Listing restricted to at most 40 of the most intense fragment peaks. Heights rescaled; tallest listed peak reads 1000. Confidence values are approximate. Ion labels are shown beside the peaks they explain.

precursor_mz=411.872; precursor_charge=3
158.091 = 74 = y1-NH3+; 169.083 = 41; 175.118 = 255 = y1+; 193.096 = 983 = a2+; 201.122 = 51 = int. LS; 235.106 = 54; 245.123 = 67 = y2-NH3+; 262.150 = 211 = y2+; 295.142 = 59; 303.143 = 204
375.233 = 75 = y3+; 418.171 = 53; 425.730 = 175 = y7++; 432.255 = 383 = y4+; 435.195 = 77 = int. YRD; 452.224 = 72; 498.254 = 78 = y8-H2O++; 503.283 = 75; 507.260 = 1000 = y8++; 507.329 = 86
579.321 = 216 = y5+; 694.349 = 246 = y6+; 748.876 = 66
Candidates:
#1 GYYRDFGLSR, 0.99
Elemental formula: C56H80N16O16
Calculated mass: 1232.5938 Da
Share of listed intensity explained: 85%
Observed mass: 1232.594 Da
Order not fixed by the main ion series: G1-Y2

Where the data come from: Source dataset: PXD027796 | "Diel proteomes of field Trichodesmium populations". Sample details: organism: Trichodesmium; material: colonies of mixed morphology; setting: open ocean surface, subtropical Atlantic; extract: SDS protein extract, tryptic digest. Digestion protease: trypsin. MS used: Q Exactive HF.